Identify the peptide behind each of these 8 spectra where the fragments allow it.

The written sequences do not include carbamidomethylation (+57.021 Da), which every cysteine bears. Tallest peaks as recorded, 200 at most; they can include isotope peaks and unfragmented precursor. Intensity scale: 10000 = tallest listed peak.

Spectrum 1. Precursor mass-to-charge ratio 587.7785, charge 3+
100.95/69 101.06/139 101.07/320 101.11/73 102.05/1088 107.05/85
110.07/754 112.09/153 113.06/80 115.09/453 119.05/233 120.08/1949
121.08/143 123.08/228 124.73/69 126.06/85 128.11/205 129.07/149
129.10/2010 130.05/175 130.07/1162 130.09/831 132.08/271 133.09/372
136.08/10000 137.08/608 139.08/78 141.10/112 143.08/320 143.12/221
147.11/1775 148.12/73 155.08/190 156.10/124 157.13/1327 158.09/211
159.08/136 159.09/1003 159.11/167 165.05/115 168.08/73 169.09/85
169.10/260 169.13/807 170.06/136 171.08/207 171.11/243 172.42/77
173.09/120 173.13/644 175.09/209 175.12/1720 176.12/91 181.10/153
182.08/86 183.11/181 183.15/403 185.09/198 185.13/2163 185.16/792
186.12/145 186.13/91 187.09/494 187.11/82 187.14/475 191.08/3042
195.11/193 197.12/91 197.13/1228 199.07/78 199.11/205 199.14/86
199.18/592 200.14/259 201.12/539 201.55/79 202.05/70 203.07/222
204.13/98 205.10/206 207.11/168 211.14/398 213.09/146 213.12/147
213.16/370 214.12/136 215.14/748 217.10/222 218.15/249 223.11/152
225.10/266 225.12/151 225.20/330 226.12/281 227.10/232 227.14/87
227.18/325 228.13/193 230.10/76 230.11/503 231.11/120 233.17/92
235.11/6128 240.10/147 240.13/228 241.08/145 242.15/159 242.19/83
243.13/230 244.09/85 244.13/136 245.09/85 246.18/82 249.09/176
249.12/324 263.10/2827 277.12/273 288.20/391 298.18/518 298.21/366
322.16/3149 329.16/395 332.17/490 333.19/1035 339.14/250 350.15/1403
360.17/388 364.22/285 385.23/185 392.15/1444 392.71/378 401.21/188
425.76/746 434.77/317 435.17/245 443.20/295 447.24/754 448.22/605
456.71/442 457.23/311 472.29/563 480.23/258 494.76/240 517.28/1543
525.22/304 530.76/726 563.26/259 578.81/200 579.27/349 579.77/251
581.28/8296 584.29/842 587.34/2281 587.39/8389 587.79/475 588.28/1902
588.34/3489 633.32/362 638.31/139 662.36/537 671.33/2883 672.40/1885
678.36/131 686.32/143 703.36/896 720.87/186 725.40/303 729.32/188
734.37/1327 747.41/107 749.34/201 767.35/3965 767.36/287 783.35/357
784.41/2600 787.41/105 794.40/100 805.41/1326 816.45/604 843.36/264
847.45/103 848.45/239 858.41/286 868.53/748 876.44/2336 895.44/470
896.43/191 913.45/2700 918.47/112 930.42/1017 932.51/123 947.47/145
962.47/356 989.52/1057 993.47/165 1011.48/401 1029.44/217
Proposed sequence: none found
Precursor neutral mass: 1760.314 Da

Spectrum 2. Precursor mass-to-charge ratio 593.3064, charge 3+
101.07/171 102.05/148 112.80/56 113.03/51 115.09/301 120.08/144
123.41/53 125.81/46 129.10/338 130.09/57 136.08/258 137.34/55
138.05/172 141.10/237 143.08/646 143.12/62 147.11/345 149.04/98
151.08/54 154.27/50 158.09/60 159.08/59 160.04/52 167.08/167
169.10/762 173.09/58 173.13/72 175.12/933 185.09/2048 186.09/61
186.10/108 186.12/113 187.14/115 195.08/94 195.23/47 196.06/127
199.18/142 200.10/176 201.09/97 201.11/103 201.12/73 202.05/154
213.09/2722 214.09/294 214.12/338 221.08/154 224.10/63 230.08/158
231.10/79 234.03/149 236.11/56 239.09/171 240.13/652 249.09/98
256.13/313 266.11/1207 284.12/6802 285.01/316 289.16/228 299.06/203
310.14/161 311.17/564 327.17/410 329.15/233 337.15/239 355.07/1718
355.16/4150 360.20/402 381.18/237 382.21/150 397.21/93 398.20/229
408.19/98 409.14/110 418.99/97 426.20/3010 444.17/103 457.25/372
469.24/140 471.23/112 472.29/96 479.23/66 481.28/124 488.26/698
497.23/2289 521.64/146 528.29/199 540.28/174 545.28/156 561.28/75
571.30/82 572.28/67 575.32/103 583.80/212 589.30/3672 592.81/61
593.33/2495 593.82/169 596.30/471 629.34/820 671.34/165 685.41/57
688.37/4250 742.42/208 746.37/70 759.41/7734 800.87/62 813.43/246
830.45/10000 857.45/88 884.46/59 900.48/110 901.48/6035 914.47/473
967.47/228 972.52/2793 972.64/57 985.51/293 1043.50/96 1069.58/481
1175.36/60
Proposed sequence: unidentified
Precursor neutral mass: 1776.897 Da

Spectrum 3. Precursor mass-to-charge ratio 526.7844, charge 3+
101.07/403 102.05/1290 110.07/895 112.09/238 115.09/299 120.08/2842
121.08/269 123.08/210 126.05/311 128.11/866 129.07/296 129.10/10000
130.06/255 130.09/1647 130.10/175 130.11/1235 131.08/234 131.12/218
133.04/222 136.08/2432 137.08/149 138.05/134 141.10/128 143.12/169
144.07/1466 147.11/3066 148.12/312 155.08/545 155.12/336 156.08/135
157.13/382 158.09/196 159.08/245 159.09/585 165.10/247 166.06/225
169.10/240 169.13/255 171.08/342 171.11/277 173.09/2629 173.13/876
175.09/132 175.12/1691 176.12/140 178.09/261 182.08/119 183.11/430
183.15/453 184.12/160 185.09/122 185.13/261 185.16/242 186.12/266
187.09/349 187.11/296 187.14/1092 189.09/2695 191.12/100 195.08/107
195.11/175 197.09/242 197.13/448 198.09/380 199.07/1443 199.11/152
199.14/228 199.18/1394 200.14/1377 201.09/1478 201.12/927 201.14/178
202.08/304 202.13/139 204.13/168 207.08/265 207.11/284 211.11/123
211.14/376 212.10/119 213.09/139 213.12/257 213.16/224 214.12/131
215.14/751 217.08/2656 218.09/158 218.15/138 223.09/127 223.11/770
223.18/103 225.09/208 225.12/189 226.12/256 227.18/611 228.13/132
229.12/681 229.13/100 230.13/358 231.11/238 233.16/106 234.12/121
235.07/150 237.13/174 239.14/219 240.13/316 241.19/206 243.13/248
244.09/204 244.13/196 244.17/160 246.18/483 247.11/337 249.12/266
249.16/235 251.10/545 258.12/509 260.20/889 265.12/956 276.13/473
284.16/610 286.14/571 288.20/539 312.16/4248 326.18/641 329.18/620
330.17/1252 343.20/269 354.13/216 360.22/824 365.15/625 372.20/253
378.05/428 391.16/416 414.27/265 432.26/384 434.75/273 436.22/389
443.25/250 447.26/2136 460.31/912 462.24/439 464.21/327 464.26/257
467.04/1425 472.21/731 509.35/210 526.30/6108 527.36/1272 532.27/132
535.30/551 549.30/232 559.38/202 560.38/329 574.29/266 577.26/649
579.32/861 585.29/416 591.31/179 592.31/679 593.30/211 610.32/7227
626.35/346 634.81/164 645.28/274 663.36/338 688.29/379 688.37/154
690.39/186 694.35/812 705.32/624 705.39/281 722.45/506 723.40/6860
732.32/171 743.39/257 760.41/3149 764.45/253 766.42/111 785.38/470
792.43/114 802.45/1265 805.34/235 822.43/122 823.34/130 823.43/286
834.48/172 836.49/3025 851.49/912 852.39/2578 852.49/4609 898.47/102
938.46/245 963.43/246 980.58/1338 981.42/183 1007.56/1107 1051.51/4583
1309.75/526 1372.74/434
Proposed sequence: not identified
Precursor neutral mass: 1577.331 Da

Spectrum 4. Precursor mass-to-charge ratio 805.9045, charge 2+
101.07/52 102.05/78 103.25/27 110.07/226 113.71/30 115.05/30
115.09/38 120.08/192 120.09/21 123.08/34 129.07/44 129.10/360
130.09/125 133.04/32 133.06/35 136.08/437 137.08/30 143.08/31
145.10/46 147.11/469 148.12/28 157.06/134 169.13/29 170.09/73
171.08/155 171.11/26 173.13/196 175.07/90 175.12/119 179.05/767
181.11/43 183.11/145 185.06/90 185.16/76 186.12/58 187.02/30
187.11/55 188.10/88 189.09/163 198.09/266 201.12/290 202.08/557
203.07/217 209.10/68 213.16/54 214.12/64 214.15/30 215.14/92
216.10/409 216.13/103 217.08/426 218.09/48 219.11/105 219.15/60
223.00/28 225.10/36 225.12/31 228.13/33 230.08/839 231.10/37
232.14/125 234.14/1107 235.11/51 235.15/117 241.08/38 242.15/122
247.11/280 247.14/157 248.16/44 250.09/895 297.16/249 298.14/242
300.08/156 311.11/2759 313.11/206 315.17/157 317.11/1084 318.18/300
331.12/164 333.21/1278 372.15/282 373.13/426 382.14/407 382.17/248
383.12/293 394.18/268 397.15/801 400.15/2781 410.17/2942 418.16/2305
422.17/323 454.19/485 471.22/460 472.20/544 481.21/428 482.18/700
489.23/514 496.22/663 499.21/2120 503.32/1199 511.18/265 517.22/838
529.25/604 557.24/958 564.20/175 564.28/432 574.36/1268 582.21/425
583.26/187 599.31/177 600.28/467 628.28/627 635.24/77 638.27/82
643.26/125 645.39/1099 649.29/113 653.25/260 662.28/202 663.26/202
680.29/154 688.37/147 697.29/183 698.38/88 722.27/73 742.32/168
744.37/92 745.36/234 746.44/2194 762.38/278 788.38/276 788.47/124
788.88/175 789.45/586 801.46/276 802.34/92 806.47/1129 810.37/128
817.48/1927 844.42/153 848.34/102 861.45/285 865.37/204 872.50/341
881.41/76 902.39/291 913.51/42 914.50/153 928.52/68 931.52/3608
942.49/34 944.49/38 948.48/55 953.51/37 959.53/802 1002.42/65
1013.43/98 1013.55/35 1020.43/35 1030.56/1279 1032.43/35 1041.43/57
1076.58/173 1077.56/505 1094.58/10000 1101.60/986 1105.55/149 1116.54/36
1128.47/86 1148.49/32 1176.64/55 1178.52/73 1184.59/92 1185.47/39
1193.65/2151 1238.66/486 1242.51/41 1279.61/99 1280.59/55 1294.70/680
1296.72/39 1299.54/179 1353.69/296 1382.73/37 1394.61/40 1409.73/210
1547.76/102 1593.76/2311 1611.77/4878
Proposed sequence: no confident match
Precursor neutral mass: 1609.794 Da

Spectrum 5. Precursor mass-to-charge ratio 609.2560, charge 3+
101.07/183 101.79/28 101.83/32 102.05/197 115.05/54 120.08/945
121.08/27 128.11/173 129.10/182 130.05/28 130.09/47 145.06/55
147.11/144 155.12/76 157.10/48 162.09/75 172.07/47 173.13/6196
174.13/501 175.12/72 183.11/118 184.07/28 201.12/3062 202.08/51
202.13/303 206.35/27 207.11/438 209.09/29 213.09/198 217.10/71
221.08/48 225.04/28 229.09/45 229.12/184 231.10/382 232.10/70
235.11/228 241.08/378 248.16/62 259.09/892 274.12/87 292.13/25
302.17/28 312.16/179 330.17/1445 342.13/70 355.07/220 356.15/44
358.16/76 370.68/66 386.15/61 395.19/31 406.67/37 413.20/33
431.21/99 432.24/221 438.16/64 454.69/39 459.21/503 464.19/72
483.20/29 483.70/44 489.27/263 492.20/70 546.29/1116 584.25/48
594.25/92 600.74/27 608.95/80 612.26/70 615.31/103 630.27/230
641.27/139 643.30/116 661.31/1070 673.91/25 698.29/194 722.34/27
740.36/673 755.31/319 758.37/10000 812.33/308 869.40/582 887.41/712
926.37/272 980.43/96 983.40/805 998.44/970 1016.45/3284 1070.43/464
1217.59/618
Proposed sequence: unidentified
Precursor neutral mass: 1824.746 Da

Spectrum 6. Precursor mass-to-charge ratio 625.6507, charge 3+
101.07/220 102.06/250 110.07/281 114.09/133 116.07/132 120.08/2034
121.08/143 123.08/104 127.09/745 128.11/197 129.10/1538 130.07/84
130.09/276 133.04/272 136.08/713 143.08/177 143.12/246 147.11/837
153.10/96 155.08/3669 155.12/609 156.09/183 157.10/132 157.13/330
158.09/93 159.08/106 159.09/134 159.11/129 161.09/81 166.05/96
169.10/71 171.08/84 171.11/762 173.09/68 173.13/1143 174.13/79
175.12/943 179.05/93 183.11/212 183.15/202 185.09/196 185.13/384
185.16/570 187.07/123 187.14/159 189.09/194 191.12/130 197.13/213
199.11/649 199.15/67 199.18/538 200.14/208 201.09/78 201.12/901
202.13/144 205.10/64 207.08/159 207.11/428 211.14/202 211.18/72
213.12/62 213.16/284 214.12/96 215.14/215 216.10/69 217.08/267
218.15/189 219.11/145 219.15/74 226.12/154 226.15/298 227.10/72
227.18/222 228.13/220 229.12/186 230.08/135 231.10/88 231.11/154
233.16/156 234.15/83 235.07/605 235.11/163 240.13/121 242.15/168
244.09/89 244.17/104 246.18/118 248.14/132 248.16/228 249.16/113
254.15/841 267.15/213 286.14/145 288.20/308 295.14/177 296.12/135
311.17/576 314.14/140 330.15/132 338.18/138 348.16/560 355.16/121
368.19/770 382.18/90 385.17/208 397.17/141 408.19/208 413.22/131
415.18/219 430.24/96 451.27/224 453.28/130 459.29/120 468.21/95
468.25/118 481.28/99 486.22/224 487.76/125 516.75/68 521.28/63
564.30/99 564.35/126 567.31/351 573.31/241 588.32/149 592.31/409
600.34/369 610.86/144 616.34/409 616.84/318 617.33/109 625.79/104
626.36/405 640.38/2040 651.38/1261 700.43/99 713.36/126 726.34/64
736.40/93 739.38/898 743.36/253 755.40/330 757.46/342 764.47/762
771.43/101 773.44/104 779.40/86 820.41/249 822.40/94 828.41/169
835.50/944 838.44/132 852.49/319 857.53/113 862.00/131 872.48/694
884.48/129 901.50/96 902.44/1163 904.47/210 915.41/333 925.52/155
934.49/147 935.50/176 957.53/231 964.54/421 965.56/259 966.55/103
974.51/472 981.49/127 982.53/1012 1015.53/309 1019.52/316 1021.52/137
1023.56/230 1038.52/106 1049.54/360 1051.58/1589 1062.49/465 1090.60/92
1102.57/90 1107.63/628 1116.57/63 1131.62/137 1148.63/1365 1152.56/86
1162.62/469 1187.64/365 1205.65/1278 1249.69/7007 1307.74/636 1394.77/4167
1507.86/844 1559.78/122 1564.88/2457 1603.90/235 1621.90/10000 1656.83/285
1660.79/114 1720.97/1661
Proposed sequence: no confident match
Precursor neutral mass: 1873.930 Da

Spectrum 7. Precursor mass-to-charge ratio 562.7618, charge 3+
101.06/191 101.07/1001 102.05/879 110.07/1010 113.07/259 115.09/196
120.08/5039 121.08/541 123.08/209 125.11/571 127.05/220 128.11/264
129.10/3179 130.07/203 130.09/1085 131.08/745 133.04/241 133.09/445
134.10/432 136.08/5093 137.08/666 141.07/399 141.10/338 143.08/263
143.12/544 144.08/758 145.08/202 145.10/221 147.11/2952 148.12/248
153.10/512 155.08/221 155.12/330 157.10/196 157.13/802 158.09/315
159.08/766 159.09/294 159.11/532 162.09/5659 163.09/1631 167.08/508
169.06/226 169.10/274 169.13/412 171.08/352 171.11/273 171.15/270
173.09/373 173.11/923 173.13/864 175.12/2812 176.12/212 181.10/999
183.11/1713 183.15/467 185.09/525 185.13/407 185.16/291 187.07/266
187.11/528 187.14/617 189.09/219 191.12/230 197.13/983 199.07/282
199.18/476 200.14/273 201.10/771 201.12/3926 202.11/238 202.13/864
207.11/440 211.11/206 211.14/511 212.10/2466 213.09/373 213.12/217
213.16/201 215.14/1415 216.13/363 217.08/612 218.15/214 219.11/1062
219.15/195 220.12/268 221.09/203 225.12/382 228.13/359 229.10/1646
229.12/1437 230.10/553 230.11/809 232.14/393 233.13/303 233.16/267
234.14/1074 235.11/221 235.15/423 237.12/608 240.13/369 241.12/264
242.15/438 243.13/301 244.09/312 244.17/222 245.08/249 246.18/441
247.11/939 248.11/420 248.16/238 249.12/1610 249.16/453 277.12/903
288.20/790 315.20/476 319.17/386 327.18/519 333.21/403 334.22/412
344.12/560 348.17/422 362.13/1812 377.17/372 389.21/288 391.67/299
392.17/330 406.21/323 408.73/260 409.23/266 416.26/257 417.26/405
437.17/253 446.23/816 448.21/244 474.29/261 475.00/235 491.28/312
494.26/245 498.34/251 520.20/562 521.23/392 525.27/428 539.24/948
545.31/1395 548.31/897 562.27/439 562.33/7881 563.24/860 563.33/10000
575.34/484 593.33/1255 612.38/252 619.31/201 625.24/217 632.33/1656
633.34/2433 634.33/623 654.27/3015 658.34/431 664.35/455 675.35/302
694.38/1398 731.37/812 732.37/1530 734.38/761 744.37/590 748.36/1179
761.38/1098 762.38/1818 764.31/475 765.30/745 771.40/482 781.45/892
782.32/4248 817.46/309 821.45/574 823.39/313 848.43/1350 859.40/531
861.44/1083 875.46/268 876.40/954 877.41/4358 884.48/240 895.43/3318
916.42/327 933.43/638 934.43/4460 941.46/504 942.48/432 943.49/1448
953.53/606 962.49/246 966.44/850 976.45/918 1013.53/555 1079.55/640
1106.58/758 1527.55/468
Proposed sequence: none found
Precursor neutral mass: 1685.264 Da

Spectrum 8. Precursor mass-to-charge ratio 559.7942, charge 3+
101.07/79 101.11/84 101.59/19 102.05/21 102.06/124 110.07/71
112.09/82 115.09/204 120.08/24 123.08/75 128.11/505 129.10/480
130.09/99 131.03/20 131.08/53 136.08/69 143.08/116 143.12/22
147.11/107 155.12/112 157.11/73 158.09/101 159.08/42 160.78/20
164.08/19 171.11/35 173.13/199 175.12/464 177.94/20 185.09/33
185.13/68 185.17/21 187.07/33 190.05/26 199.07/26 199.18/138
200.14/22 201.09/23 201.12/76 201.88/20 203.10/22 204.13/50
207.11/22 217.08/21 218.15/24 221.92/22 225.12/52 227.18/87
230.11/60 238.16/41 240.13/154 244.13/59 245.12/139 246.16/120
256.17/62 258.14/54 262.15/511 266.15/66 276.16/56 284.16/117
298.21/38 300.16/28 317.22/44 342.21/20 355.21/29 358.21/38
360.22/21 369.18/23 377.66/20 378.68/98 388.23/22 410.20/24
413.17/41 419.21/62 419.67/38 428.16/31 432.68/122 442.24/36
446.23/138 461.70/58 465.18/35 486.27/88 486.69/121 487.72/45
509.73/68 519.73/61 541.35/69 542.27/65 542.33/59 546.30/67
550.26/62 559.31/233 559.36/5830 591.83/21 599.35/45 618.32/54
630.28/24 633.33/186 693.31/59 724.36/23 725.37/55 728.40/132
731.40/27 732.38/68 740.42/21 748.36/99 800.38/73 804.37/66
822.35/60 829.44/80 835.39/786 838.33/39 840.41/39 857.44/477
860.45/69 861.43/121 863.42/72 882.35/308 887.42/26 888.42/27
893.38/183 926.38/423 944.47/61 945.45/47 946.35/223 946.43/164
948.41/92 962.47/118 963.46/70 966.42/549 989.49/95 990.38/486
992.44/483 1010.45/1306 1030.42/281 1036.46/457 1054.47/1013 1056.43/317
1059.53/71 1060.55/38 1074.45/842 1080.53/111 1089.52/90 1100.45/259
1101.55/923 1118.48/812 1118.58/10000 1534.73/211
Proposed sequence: not identified
Precursor neutral mass: 1676.361 Da

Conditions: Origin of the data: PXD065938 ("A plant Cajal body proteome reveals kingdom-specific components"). Derived from Nicotiana benthamiana. The proteins had been digested by trypsin. Where isotope peaks gave a fragment's charge, it was converted to its singly charged m/z.